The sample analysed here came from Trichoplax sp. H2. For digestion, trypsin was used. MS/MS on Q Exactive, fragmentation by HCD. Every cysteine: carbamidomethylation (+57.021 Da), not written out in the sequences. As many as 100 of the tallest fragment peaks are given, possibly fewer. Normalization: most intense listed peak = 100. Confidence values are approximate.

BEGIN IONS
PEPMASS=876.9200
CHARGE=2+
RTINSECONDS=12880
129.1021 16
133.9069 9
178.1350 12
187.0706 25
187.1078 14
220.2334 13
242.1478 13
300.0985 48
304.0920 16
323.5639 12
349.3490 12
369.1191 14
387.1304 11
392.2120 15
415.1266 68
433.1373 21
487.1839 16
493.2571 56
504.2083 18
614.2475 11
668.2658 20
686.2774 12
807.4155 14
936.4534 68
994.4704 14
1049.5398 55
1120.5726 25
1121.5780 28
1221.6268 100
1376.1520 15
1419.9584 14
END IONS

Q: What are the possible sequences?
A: EGMDVTAIENTVTTGSK
Confidence: high, 99%

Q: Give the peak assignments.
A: 129.1021 y(1)-H2O; 187.0706 b(2); 300.0985 b(3)-H2O; 304.0920 internal GMD; 392.2120 y(4); 415.1266 b(4)-H2O; 433.1373 b(4); 493.2571 y(5); 686.2774 b(7)-H2O; 807.4155 y(8); 936.4534 y(9); 1049.5398 y(10); 1120.5726 y(11); 1121.5780 y(11)+i; 1221.6268 y(12)

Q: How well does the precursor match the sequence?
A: Theory gives m/z 876.9196; the error is then +0.4 ppm.

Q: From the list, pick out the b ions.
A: b2 and b4.

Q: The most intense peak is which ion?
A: m/z 1221.6268 corresponds to y(12), i.e. the last 12 residues (TAIENTVTTGSK), charge 1+.

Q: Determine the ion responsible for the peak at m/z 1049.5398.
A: m/z 1049.5398 is assigned as y(10), that is, the last 10 residues (IENTVTTGSK), charge 1+.